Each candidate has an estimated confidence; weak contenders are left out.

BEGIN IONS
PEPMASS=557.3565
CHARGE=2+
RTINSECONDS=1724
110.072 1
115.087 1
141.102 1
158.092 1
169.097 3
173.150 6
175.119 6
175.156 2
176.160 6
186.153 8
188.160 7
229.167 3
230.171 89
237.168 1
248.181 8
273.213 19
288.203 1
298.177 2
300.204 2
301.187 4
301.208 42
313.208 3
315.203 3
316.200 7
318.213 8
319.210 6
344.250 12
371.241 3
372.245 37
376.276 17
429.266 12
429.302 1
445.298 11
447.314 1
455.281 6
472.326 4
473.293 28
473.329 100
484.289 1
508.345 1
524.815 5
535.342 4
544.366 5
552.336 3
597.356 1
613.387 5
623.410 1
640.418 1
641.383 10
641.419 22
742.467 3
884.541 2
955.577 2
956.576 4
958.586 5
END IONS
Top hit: (+229.16)-AATPAPK(+229.16) [very strong, 99%]
Theoretical neutral mass: 1112.6959 Da
Intensity explained: 76%
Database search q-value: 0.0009
Precursor neutral mass: 1112.698 Da
Residues the ladder does not order: none
Labelled peaks: 376.276: y(1) +K(+229.16), 473.329: y(2) +P, 544.366: y(3) +A, 641.419: y(4) +P, 742.467: y(5) +T, 301.208: b(1) +(+229.16)-A, 372.245: b(2) +A, 473.293: b(3) +T, 641.383: b(5) +PA, 623.410: y(4)-H2O, 455.281: b(3)-H2O, 552.336: b(4)-H2O, 273.213: a(1), 344.250: a(2), 445.298: a(3), 613.387: a(5), 141.102: internal PA-CO, 169.097: internal PA, 230.171: intact tag

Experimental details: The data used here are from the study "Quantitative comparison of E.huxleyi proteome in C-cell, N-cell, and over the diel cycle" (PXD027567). Organism(s): Emiliania huxleyi. Digestion enzyme: trypsin. Acquisition details: instrument Q Exactive HF, fragmentation HCD.